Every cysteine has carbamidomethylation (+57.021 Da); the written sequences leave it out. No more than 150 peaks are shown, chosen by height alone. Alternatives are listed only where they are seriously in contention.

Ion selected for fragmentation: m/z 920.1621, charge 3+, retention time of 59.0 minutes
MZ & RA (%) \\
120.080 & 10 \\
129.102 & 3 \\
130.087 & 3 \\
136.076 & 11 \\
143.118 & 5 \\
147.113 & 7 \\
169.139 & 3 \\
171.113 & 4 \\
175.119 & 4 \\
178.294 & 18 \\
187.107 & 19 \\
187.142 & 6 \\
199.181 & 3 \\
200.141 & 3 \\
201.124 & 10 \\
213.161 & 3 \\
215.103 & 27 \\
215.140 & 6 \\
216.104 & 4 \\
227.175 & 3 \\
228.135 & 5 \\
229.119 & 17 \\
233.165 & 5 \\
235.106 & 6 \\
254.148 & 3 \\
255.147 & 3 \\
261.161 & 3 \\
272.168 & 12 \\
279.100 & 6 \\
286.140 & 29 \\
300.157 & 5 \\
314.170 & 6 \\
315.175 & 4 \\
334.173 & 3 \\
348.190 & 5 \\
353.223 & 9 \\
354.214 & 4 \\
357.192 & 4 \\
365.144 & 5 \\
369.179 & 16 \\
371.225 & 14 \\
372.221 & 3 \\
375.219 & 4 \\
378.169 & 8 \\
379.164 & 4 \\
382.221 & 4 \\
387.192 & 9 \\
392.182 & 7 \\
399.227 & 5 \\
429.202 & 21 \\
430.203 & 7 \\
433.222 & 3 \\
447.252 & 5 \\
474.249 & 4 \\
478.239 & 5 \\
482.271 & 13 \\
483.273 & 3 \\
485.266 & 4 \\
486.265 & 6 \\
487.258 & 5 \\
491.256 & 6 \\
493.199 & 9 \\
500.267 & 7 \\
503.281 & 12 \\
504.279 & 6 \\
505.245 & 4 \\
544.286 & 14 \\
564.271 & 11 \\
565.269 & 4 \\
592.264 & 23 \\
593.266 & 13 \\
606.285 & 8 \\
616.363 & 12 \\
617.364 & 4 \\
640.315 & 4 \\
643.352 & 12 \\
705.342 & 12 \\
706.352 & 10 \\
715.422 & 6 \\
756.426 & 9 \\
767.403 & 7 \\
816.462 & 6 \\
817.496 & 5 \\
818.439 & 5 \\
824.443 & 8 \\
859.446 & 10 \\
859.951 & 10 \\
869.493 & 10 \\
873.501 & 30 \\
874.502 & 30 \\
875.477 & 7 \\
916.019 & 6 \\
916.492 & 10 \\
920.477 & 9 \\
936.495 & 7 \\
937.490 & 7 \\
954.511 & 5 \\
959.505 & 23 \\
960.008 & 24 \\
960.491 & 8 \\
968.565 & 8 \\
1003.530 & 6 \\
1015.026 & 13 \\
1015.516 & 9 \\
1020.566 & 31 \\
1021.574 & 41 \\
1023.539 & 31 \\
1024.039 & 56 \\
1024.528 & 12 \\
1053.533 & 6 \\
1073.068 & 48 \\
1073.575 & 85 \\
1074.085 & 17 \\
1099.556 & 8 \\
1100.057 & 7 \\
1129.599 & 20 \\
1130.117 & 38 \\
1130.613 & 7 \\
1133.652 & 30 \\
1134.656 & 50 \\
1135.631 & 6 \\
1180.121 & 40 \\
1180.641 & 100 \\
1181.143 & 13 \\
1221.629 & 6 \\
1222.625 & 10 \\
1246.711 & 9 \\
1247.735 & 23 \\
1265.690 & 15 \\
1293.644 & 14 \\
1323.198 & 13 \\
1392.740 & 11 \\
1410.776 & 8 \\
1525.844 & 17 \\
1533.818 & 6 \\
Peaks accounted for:
mz,ion
175.12,y1
272.17,y2
767.40,y12(2+)
859.45,y14(2+)
959.51,y16(2+)
1024.04,y17(2+)
1073.58,y18(2+)
1130.12,y19(2+)
1180.64,y20(2+)
1265.69,y22(2+)
1323.20,y23(2+)
229.12,b2
286.14,b3
399.23,b4
500.27,b5
255.15,y2-NH3
1015.03,y17-H2O(2+)
482.27,b5-H2O
824.44,b8-NH3
201.12,a2
136.08,imm. Y
483.27,b5-H2O+i
859.95,y14(2+)+i
960.01,y16(2+)+i
1074.09,y18(2+)+i
1130.61,y19(2+)+i
1181.14,y20(2+)+i
Top candidate: IDGITIVQ[+0.9840]SLAIMEYLEETRPIPR
Certainty: 95%
Could also be: n/a
PTMs: deamidation on Q8 | Cleavages seen: 12 of 23 | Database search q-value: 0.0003 | Protein match: Maleylacetoacetate isomerase (Gstz1, Q9WVL0) | Protein's organism: Mus musculus | Observed mass: 2757.464 Da

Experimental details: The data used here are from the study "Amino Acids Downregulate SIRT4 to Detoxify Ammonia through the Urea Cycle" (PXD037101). Taxon: Mus musculus. Conditions of this sample: material: liver; extract: carbamyl-lysine peptide immunoenrichment. Proteins were proteolysed with trypsin. Acquisition: HCD on Orbitrap Fusion Lumos.